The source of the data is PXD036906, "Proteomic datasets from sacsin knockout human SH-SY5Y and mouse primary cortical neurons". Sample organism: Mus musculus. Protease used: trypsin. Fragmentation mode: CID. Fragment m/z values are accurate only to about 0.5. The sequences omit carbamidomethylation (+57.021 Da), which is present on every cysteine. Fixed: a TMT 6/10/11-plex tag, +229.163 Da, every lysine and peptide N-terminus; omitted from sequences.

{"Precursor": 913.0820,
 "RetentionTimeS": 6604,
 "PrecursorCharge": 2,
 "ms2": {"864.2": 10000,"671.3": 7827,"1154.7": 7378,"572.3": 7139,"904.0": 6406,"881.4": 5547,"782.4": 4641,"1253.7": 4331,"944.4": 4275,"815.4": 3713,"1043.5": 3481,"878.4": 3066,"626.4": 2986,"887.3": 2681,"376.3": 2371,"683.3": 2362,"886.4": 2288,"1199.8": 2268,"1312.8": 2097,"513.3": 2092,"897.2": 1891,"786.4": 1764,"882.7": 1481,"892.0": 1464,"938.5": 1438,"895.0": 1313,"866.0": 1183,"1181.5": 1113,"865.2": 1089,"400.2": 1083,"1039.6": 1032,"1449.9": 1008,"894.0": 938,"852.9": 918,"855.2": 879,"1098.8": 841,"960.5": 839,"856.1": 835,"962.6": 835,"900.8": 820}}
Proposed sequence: GILLGVVGTDVPVK (secure, 99%)
PTMs: only the fixed ones | Elemental formula: C79[13C]8H151N17[15N]2O22 | Calculated mass: 1824.1490 Da | Intensity explained: 68% | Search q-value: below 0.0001 | Protein: Voltage-dependent calcium channel subunit alpha-2/delta-3 (Cacna2d3, Q9Z1L5) | Organism: Mus musculus | Observed mass: 1824.149 Da | Order not shown by the fragments: G1-I2, P12-V13
Matched peaks: 376.3 = y1, 572.3 = y3, 671.3 = y4, 786.4 = y5, 887.3 = y6, 944.4 = y7, 1043.5 = y8, 1199.8 = y10, 1312.8 = y11, 400.2 = b2, 513.3 = b3, 626.4 = b4, 683.3 = b5, 782.4 = b6, 881.4 = b7, 938.5 = b8, 1039.6 = b9, 1154.7 = b10, 1253.7 = b11, 1449.9 = b13, 904.0 = parent-H2O(2+)